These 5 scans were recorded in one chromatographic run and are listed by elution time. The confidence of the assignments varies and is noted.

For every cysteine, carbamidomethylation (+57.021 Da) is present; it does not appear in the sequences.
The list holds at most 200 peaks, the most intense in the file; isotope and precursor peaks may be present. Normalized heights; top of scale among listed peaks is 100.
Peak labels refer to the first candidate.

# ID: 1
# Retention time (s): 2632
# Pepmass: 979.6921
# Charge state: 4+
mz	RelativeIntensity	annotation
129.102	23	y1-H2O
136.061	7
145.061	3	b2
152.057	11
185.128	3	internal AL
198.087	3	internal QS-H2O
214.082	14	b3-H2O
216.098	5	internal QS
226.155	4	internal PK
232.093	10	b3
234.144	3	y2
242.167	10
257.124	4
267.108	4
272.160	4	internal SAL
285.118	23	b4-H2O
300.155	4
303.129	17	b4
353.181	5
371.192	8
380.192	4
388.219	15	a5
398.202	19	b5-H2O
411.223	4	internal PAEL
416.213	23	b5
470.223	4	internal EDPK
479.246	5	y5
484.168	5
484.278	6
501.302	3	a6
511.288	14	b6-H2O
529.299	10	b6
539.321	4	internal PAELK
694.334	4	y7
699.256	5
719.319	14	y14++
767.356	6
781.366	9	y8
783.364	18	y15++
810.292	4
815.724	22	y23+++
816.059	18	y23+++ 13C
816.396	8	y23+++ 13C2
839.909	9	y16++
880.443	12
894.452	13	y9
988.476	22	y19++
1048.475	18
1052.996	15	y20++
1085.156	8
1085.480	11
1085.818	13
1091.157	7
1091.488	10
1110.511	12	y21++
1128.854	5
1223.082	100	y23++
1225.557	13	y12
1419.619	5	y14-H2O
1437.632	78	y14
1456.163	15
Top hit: SGSALLQSQS(+79.97)STEDPKDEPAELKPDSEDLSSQSSASK
Estimated probability: 0.30
Other possibilities: SGSALLQS(+79.97)QSSTEDPKDEPAELKPDSEDLSSQSSASK - 0.30; SGSALLQSQSS(+79.97)TEDPKDEPAELKPDSEDLSSQSSASK - 0.25; SGSALLQSQSST(+79.97)EDPKDEPAELKPDSEDLSSQSSASK - 0.15
Too few site-determining ions to place the modification firmly.
Neutral mass: 3914.739 Da

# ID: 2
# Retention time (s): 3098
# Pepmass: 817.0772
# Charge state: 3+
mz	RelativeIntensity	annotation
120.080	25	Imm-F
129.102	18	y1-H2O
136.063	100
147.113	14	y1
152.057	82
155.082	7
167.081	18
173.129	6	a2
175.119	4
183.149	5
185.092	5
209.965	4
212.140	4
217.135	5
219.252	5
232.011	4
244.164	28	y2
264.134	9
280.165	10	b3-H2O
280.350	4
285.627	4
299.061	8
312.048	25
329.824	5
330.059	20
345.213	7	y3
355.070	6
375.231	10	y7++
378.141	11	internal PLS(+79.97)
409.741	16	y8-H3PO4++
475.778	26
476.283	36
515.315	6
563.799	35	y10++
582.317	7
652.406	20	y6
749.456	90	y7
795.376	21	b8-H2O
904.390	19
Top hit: LSPFHGSSPPQSTPLS(+79.97)PPPLTPK
Estimated probability: 0.85
Other possibilities: n/a
Modifications: phosphorylation on S16
Molecular formula: C109H170N27O35P
Calculated monoisotopic mass: 2448.2090 Da
Precursor error: +0.3 ppm
Neutral mass: 2448.210 Da

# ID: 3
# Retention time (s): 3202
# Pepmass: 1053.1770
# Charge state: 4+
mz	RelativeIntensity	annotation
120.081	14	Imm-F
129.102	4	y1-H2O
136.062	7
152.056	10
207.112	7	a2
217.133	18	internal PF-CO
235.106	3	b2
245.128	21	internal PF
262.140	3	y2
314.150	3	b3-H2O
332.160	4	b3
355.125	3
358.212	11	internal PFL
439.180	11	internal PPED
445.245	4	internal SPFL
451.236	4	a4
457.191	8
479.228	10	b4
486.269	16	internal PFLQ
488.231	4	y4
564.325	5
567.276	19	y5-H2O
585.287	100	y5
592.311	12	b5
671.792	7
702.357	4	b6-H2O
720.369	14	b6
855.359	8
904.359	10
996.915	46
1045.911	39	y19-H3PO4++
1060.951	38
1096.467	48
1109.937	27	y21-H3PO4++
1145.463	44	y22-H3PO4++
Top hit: FSPFLQTAEDNTQDEVAGAPADHHGPS(+79.97)DEEQGS(+79.97)PPEDK
Estimated probability: 0.90
Other possibilities: n/a
Modifications: phosphorylation on S27 and phosphorylation on S33
Molecular formula: C171H251N47O74P2
Calculated monoisotopic mass: 4208.6798 Da
Precursor error: -0.2 ppm
Neutral mass: 4208.679 Da

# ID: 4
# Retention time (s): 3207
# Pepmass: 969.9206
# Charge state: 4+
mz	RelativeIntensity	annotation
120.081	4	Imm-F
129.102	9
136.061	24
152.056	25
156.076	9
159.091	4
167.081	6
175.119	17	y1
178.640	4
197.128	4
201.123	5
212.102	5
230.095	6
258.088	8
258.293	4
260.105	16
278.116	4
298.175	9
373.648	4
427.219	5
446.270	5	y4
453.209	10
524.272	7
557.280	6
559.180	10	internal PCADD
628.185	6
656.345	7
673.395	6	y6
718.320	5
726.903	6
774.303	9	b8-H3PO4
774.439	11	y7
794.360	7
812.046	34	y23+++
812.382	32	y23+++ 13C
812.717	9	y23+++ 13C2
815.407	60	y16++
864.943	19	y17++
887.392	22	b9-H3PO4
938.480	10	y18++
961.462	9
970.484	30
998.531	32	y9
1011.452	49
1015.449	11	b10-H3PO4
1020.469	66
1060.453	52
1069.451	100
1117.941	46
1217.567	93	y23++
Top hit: KS(+79.97)MSEDGGLQESNPCADDFVSASTADVSHTNLGTIR
Estimated probability: 0.50
Other possibilities: KSMS(+79.97)EDGGLQESNPCADDFVSASTADVSHTNLGTIR - 0.40
Too few site-determining ions to place the modification firmly.
Neutral mass: 3875.653 Da

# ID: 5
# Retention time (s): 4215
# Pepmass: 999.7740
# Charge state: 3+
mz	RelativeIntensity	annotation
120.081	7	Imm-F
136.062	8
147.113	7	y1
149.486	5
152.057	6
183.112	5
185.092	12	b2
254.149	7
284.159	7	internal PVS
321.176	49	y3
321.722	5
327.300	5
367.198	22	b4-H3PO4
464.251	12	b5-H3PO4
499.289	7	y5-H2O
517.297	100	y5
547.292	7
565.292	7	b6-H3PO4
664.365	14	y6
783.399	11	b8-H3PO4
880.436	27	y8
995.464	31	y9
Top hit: (+42.01)-AALS(+79.97)PTFATSTQDSTCLQDSEFPVSSK
Estimated probability: 0.90
Other possibilities: n/a
Modifications: acetylation on the N-terminus and phosphorylation on S4
Molecular formula: C124H194N31O51PS
Calculated monoisotopic mass: 2996.2998 Da
Precursor error: +0.1 ppm
Neutral mass: 2996.300 Da

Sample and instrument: The sample was sourced from Homo sapiens. The sample: material: cancer cell line. Digestion was done with trypsin. The experiment used Q Exactive Plus as its mass spectrometer.